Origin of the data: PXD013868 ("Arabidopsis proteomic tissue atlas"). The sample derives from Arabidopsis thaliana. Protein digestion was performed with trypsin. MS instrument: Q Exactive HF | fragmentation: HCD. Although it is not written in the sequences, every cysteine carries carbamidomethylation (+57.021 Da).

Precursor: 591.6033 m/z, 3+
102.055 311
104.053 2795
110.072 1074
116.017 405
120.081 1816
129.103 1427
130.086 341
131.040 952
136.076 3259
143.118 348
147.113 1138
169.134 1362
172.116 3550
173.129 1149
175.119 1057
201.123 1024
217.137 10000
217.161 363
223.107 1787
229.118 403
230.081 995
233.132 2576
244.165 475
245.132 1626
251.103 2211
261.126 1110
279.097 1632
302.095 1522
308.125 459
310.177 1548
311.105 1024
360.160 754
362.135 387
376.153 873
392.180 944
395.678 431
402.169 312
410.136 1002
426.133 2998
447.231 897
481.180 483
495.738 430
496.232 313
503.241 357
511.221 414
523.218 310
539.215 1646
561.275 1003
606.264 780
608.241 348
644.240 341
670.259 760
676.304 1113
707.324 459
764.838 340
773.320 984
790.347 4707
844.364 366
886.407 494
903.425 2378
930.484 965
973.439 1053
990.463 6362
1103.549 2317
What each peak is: 104.053 = immonium M; 110.072 = immonium H; 129.103 = y1-H2O; 130.086 = y1-NH3; 136.076 = immonium Y; 147.113 = y1; 173.129 = int IS-CO; 201.123 = int IS; 217.137 = a2; 229.118 = int ID; 233.132 = int M[+15.9949]I-CO; 245.132 = b2; 251.103 = int DY-CO; 261.126 = int M[+15.9949]I; 279.097 = int DY; 310.177 = y2; 311.105 = int YM[+15.9949]; 360.160 = b3; 392.180 = int IDY; 395.678 = y6(2+); 426.133 = int DYM[+15.9949]; 447.231 = y3; 481.180 = int NDNH; 495.738 = y8(2+); 511.221 = int YM[+15.9949]IS; 523.218 = b4; 539.215 = int IDYM[+15.9949]; 561.275 = y4; 670.259 = b5; 676.304 = y5; 707.324 = y11(2+); 764.838 = y12(2+); 773.320 = y6-NH3; 790.347 = y6; 886.407 = y7-NH3; 903.425 = y7; 973.439 = y8-NH3; 990.463 = y8; 1103.549 = y9
Call: MIDYM[+15.9949]ISINDNHYK, probability 0.95
PTMs: oxidation on M5; Precursor error: -1.6 ppm; Explained intensity: 75%; Cleavages seen: 12 of 13; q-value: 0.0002; Neutral mass: 1771.788 Da